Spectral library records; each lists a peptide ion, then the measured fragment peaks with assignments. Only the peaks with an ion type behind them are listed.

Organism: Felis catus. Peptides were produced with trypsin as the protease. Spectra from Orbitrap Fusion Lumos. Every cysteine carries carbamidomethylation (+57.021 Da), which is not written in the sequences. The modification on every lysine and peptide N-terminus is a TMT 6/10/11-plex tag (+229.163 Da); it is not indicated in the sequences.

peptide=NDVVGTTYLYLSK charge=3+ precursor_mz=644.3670
136.075 [958] = immonium Y
157.097 [75] = int(VG)
159.076 [69] = int(GT)
230.170 [530] = intact tag
376.276 [824] = y1
459.239 [155] = b2
463.308 [1000] = y2
558.309 [325] = b3
576.392 [578] = y3
657.377 [405] = b4
714.400 [205] = b5
739.455 [552] = y4
797.433 [183] = b6-H2O
815.449 [116] = b6
852.539 [186] = y5
898.483 [561] = b7-H2O
916.491 [315] = b7
1061.549 [133] = b8-H2O
1079.557 [324] = b8
1192.644 [210] = b9
Confidence: firm

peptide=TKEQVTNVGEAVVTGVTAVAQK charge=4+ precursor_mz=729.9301
143.118 [17] = int(AV-CO)
171.112 [23] = int(AV)
173.092 [27] = int(TA)
183.113 [21] = int(VT-H2O)
187.071 [20] = int(GE)
201.123 [28] = int(VT)
230.170 [116] = intact tag
258.108 [25] = int(EQ)
376.276 [218] = y1
473.291 [27] = b4++
487.308 [40] = y2-NH3
504.334 [189] = y2
522.826 [32] = b5++
558.345 [17] = y3-NH3
575.371 [334] = y3
630.371 [157] = b7++
642.402 [34] = y11-H2O++
674.439 [162] = y4
679.905 [187] = b8++
708.416 [146] = b9++
745.477 [73] = y5
764.426 [22] = b10-NH3++
772.937 [511] = b10++
799.941 [22] = b11-NH3++
808.455 [1000] = b11++
846.524 [130] = y6
849.478 [24] = b12-NH3++
857.989 [574] = b12++
907.523 [209] = b13++
949.046 [36] = b14-H2O++
958.049 [29] = b14++
977.553 [71] = b15-H2O++
986.556 [42] = b15++
1002.610 [31] = y8
1044.648 [21] = b5
1103.657 [36] = y9
1145.693 [16] = b6
1259.732 [16] = b7
1301.803 [71] = y11
Confidence: firm

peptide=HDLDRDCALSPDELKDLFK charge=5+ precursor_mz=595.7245
120.081 [362] = immonium F
230.170 [629] = intact tag
376.276 [1000] = y1
381.180 [324] = b7+++
471.567 [194] = b10+++
491.249 [283] = b6++
523.345 [394] = y2
554.863 [388] = y5++
571.269 [300] = b7++
606.787 [635] = b8++
663.327 [713] = b9++
675.923 [225] = y7++
697.839 [225] = b10-H2O++
706.844 [584] = b10++
733.437 [362] = y8++
780.392 [324] = b16+++
780.731 [518] = b16+++ isotope
812.882 [513] = b12++
877.404 [195] = b13++
Confidence: firm

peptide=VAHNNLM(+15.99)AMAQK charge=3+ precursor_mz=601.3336
101.071 [79] = immonium Q
110.071 [471] = immonium H
230.170 [769] = intact tag
269.171 [233] = b3++
301.242 [99] = a1
326.192 [376] = b4++
376.276 [828] = y1
383.214 [1000] = b5++
400.274 [147] = b2
431.242 [114] = b6-NH3++
439.756 [489] = b6++
487.308 [158] = y2-NH3
504.334 [292] = y2
513.274 [409] = b7++
537.334 [206] = b3
548.792 [127] = b8++
575.371 [475] = y3
706.411 [348] = y4
765.419 [128] = b5
777.447 [430] = y5
860.485 [188] = b6-H2O
973.565 [118] = y7-CH4SO
Confidence: firm

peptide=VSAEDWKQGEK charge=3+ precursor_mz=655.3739
230.170 [1000] = intact tag
301.244 [184] = a1
329.239 [149] = b1
376.276 [202] = y1
416.270 [95] = b2
487.309 [88] = b3
505.319 [44] = y2
524.333 [133] = y5++
562.339 [194] = y3
616.350 [102] = b4
617.370 [877] = y6++
637.860 [112] = b7++
649.370 [130] = precursor-H2O+++
672.388 [38] = y4-H2O
673.371 [42] = y4-NH3
690.396 [145] = y4
701.892 [68] = b8++
731.376 [648] = b5
739.404 [48] = y8++
774.923 [79] = y9++
794.922 [65] = b10++
818.439 [343] = y10++
917.448 [58] = b6
Confidence: firm